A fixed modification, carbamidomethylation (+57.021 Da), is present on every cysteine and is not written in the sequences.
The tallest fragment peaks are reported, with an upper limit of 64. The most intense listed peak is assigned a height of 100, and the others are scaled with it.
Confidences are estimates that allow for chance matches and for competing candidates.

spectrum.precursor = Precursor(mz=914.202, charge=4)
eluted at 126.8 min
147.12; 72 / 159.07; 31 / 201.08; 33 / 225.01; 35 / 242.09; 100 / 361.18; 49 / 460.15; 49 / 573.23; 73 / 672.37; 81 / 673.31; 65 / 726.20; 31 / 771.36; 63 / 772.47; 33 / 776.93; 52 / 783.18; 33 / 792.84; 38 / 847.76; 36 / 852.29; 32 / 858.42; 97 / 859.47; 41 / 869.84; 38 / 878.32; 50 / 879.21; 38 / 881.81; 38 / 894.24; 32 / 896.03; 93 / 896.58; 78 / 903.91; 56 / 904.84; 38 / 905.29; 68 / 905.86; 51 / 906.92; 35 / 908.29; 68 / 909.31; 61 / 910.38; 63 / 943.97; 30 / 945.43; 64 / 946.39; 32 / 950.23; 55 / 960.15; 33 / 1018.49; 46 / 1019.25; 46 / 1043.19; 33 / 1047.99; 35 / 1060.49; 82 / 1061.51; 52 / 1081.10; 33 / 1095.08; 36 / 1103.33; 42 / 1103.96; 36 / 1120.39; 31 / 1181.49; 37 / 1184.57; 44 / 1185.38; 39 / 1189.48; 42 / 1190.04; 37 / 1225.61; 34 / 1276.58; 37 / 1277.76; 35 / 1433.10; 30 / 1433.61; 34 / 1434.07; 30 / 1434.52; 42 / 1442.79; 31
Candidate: LQVLDQELEHKDPDTWEEATSEDSSVVIVDVK
Confidence: good, 90%
Elemental formula: C158H249N39O60 | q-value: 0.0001 | Neutral mass: 3652.779 Da | Order taken from the database: L1-Q2, V3-T20, S21-E22, D30-V31
Ions assigned:
y1 147.12
immonium W 159.07
b2 242.09
y3 361.18
y4 460.15
y5 573.23
y6 672.37
y7 771.36
y7 M+1 772.47
y8 858.42
y8 M+1 859.47
y9 945.43
y9 M+1 946.39
y10 1060.49
y10 M+1 1061.51
b18^2 or y20^2 1103.33
b20^2 1190.04
y12 1276.58
y12 M+1 1277.76

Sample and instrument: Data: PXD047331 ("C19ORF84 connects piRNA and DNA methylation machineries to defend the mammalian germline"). Species sampled: Mus musculus. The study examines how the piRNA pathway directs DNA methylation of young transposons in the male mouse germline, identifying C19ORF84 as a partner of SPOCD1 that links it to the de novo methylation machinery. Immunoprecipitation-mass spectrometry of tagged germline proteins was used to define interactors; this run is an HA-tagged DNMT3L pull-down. Peptides were produced with trypsin as the protease. Run on Orbitrap Fusion Lumos, fragmented with HCD. The fragment scans are low resolution (about ±0.5 m/z).